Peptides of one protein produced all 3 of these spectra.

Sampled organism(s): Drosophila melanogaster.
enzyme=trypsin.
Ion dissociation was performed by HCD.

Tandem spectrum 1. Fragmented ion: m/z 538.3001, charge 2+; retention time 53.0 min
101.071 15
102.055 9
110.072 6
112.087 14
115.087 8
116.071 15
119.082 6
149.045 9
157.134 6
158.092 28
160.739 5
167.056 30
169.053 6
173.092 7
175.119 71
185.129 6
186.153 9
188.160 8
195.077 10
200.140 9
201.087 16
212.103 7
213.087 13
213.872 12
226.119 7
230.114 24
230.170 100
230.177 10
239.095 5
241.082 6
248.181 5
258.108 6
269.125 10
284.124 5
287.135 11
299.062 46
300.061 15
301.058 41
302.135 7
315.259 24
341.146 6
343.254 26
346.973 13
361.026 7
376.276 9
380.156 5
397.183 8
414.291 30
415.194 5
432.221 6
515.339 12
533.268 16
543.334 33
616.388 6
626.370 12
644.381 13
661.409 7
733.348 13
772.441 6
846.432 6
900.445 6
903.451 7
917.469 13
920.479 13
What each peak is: 175.119 is y1 | 432.221 is y3 | 533.268 is y4 | 733.348 is y6 | 343.254 is b1 | 414.291 is b2 | 543.334 is b3 | 644.381 is b4 | 772.441 is b5 | 158.092 is y1-NH3 | 287.135 is y2-NH3 | 415.194 is y3-NH3 | 626.370 is b4-H2O | 315.259 is a1 | 515.339 is a3 | 616.388 is a4 | 284.124 is int. AET-H2O | 302.135 is int. AET | 101.071 is imm. Q | 102.055 is imm. E | 112.087 is imm. R-NH3 | 230.170 is tag ion
Match: [TMT6plex]-IAETQER, probability 0.99

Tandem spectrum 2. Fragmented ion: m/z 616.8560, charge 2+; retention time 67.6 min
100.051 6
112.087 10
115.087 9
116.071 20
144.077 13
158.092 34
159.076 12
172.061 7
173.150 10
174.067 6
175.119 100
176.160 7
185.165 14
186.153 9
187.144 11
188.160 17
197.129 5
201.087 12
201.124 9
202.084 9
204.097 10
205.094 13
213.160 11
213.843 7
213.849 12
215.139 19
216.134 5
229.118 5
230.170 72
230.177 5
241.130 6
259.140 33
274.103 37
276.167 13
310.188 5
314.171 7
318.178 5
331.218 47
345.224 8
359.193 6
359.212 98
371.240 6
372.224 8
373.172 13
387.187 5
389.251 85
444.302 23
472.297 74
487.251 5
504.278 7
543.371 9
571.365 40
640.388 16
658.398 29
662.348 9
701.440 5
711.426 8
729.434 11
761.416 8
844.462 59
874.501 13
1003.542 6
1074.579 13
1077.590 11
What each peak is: 175.119 is y1 | 276.167 is y2 | 389.251 is y3 | 504.278 is y4 | 662.348 is y6 | 761.416 is y7 | 874.501 is y8 | 359.212 is b1 | 472.297 is b2 | 571.365 is b3 | 658.398 is b4 | 729.434 is b5 | 844.462 is b6 | 158.092 is y1-NH3 | 259.140 is y2-NH3 | 371.240 is y3-H2O | 372.224 is y3-NH3 | 487.251 is y4-NH3 | 640.388 is b4-H2O | 711.426 is b5-H2O | 331.218 is a1 | 444.302 is a2 | 543.371 is a3 | 701.440 is a5 | 159.076 is int. SA | 185.165 is int. IV-CO | 187.144 is int. LT-CO | 197.129 is int. LT-H2O | 201.124 is int. DL-CO | 213.160 is int. IV | 215.139 is int. LT | 229.118 is int. DL | 274.103 is int. SAD | 373.172 is int. VSAD | 387.187 is int. SADL | 112.087 is imm. R-NH3 | 230.170 is tag ion
Match: [TMT6plex]-EIVSADLTR, probability 0.99

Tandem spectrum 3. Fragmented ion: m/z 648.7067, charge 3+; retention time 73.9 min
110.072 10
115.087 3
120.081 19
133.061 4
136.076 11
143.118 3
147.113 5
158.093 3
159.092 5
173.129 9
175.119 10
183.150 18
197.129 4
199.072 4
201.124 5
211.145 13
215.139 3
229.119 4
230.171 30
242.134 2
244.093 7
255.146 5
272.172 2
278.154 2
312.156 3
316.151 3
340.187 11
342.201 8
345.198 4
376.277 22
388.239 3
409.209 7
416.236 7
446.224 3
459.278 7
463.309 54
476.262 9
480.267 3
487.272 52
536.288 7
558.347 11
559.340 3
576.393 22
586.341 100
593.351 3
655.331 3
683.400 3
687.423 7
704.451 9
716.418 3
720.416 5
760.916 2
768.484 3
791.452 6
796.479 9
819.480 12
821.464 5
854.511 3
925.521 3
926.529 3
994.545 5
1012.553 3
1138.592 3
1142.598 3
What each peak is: 376.277 is y1 | 463.309 is y2 | 576.393 is y3 | 704.451 is y4 | 819.480 is y5 | 345.198 is b1 | 416.236 is b2 | 487.272 is b3 | 586.341 is b4 | 683.400 is b5 | 796.479 is b6 | 925.521 is b7 | 1012.553 is b8 | 687.423 is y4-NH3 | 720.416 is y11-H2O^2 | 791.452 is y13-H2O^2 | 994.545 is b8-H2O | 388.239 is a2 | 459.278 is a3 | 558.347 is a4 | 768.484 is a6 | 173.129 is int. SL-CO | 183.150 is int. PI-CO | 197.129 is int. VP | 201.124 is int. SL | 211.145 is int. PI | 229.119 is int. LD | 244.093 is int. DQ | 316.151 is int. SLD | 340.187 is int. PIE | 655.331 is int. PIESLD | 230.171 is tag ion | 926.529 is b7 13C
Match: [TMT6plex]-DAAVPIESLDQLSK[TMT6plex], probability 0.99

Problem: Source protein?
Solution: DNA primase large subunit (Prim2, Q9VPH2).

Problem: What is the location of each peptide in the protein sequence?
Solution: EIVSADLTR (75-83), DAAVPIESLDQLSK (279-292), IAETQER (504-510).

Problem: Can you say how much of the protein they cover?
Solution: 6% coverage, from 30 of 533 residues.